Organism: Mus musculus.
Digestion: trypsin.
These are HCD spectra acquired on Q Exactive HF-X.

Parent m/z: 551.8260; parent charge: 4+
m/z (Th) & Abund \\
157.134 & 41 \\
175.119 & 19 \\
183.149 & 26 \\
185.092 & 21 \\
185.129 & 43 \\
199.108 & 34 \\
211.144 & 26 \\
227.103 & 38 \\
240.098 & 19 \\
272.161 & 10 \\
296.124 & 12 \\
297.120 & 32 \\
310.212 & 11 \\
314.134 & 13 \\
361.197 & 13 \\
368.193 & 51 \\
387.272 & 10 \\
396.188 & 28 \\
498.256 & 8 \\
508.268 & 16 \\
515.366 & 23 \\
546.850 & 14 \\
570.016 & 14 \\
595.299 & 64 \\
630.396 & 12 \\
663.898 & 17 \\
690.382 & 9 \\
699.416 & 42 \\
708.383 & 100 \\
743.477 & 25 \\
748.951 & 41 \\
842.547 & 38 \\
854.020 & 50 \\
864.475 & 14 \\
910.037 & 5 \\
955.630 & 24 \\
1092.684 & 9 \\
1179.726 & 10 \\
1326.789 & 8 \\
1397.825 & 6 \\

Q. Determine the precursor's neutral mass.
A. That works out to 2203.275 Da: (m/z − 1.00728) × 4.

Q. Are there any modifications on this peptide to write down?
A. The answer is no.

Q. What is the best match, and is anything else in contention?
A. LASPEPLVAFSHLVLDKLVR
Match confidence: confident

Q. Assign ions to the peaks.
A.
175.119	y1
387.272	y3
515.366	y4
630.396	y5
743.477	y6
842.547	y7
955.630	y8
1092.684	y9
546.850	y9 2+
1179.726	y10
1326.789	y11
663.898	y11 2+
1397.825	y12
699.416	y12 2+
748.951	y13 2+
854.020	y15 2+
185.129	b2
272.161	b3
498.256	b5
690.382	b7-H2O
157.134	a2
183.149	int. PL-CO
185.092	int. SP
199.108	int. PE-CO
211.144	int. PL
227.103	int. PE
296.124	int. SPE-H2O
310.212	int. PLV
314.134	int. SPE

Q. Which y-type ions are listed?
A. y1, y3, y4, y5, y6, y7, y8, y9, y10, y11, y12, y13 and y15.

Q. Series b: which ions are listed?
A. b2, b3 and b5.

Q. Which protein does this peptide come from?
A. Dedicator of cytokinesis protein 6 (Dock6, Q8VDR9), residues 764 to 783 (other genes whose proteins hold it: 1).

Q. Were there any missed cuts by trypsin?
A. Yes, 1; the enzyme did not cut after K17.